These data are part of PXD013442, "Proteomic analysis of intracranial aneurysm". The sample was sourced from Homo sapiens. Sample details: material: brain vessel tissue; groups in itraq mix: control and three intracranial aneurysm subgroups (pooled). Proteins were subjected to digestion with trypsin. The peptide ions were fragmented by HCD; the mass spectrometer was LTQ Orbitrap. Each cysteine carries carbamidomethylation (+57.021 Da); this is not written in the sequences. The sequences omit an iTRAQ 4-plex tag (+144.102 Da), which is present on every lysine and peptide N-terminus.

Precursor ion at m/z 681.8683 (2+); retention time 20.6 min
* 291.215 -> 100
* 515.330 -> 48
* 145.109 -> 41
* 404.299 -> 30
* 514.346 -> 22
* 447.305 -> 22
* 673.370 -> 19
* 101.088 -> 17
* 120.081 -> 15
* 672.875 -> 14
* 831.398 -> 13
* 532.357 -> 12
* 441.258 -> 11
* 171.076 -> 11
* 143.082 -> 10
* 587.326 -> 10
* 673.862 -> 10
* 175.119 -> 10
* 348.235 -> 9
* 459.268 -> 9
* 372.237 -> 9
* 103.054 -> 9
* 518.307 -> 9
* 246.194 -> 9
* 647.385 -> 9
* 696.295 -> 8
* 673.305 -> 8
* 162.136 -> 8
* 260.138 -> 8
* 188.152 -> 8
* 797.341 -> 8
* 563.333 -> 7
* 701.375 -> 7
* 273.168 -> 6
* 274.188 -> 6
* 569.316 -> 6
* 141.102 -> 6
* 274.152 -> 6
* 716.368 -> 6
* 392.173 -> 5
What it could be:
#1 LGGSQEDQIK (0.90)
Mass error: -12.7 ppm
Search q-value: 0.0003
Protein: Transaldolase (TALDO1, P37837)
Residues: 72-81
Taxon: Homo sapiens
Stretches of unproven order: L1-G3
What each peak is:
291.215,y1
404.299,y2
532.357,y3
647.385,y4
372.237,b3
459.268,b4
587.326,b5
716.368,b6
831.398,b7
274.188,y1-NH3
514.346,y3-H2O
515.330,y3-NH3
441.258,b4-H2O
569.316,b5-H2O
672.875,precursor-H2O++
673.370,precursor-NH3++
145.109,intact tag